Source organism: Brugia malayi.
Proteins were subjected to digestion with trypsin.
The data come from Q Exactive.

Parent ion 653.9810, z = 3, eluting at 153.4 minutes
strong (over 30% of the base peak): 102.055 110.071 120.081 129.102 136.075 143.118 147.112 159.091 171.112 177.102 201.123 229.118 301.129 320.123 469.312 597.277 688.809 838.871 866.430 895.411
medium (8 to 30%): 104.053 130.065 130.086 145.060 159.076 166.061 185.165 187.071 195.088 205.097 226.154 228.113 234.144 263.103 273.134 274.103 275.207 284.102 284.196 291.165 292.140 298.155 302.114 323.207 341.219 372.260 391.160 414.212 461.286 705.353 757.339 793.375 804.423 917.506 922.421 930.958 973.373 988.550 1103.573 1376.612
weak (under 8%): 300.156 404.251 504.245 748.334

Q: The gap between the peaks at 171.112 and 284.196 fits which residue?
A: Measured gap 113.084 versus residue mass 113.084: a match to leucine or isoleucine (L/I).

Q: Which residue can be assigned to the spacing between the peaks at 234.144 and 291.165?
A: Gap of 57.021 observed, consistent with residue mass 57.021 for glycine (G).

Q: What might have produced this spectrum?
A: AVIYHPGHYEEEMIGSK [99%]

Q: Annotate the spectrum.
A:
y1 +K: 147.112
y2 +S: 234.144
y3 +G: 291.165
y4 +I: 404.251
y7 +EEM: 793.375
y8 +E: 922.421
y12: 1376.612
y12 2+: 688.809
y13 2+ +H: 757.339
y14 2+ +Y: 838.871
y15 2+ +I: 895.411
y15 3+: 597.277
b2 +AV: 171.112
b3 +I: 284.196
y1-H2O: 129.102
y1-NH3: 130.086
y13-H2O 2+: 748.334
a2: 143.118
int HPG: 292.140
int IYH: 414.212
E immonium: 102.055
M immonium: 104.053
H immonium: 110.071
Y immonium: 136.075